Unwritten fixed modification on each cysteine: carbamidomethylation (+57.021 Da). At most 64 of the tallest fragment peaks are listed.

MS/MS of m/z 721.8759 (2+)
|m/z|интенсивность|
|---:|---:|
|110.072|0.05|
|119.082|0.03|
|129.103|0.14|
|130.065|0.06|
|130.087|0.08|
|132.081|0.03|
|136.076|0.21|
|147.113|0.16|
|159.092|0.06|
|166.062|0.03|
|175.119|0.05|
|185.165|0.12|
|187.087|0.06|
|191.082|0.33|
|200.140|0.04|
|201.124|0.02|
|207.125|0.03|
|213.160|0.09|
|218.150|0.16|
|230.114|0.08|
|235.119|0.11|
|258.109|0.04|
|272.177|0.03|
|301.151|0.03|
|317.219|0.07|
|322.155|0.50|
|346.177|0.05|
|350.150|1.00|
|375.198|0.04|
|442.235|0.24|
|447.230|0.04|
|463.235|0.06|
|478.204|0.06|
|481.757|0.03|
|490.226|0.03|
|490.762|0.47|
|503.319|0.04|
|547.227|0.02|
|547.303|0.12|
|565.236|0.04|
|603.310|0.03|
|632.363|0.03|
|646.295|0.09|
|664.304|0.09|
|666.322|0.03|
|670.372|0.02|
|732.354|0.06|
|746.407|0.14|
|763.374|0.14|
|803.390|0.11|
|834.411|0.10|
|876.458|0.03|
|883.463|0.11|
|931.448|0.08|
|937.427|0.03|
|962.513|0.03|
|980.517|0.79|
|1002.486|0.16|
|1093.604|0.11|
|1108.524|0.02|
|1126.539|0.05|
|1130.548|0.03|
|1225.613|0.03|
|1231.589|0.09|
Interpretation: YWLPHNESVVAK (prob. 0.99)
Modified residues: none | Molecular formula: C68H99N17O18 | Precursor mass error: +1.3 ppm | Intensity explained: 69% | Backbone bonds with an ion: 9 of 11 | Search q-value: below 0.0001 | Protein match: Polyketide synthase (GPY51_15770, A0A6L9JRD0) | Position in protein: 604-615 | Organism: Photorhabdus laumondii
Fragment assignments: imm H 110.07, y(1)-H2O 129.10, y(1)-NH3 130.09, imm Y 136.08, y(1) 147.11, imm W 159.09, y(2)-H2O 200.14, y(2)-NH3 201.12, int PH-CO 207.13, y(2) 218.15, int PH 235.12, y(3) 317.22, a(2) 322.16, b(2) 350.15, y(8)²⁺ 442.24, b(3) 463.24, int PHNE 478.20, y(9)-H2O²⁺ 481.76, y(9)²⁺ 490.76, y(5) 503.32, y(10)²⁺ 547.30, int PHNES 565.24, y(6) 632.36, int PHNESV 664.30, y(7) 746.41, y(8) 883.46, y(9)-H2O 962.51, y(9) 980.52, y(10) 1093.60, b(9)-H2O 1108.52, b(9) 1126.54
Looks chimeric with: IVTQAQAEIDAER, charge 2, m/z 722.38; its peaks: y(1) 175.12, b(2) 213.16, y(3) 375.20, y(4) 490.23, y(5) 603.31, y(6) 732.35, y(7) 803.39, y(8) 931.45, y(9) 1002.49, y(10) 1130.55, y(11) 1231.59

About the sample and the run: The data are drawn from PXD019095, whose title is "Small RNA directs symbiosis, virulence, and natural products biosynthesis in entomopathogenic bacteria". Sample from Photorhabdus laumondii. Digest: trypsin. Instrument of acquisition: Q Exactive.